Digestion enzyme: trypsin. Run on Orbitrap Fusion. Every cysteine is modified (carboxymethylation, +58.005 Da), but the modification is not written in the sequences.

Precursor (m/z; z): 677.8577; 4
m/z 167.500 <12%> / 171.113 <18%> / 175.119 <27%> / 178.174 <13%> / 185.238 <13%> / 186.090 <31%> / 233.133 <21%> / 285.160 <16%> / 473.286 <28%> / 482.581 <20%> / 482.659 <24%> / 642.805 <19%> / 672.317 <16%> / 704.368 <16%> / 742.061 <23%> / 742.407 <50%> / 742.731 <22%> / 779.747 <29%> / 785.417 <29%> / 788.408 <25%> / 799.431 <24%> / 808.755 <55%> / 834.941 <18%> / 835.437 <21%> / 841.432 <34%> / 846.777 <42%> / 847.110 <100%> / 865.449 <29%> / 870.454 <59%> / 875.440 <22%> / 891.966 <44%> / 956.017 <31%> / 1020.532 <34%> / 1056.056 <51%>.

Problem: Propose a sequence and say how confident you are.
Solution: VANAELAEKNANLERENAGLQNALR
Estimated probability: 99%

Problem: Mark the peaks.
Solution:
171.113,b2
175.119,y1
186.090,AN internal
285.160,b3
473.286,y4
704.368,y19^3
742.061,y20^3
742.407,y13^2
799.431,y14^2
808.755,y22^3
834.941,y15^2
835.437,y15^2 iso1
846.777,y23^3
847.110,y23^3 iso1
870.454,y24^3
891.966,y16^2
956.017,y17^2
1020.532,y18^2
1056.056,y19^2

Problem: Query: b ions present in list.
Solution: b2 and b3.

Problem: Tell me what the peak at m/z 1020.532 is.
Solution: m/z 1020.532 represents y18^2, namely the last 18 residues (EKNANLERENAGLQNALR), charge 2+.

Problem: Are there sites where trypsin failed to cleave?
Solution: Yes: after K9 and R15 (2 in all).

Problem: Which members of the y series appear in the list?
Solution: y1, y4, y13, y14, y15, y16, y17, y18, y19, y20, y22, y23 and y24.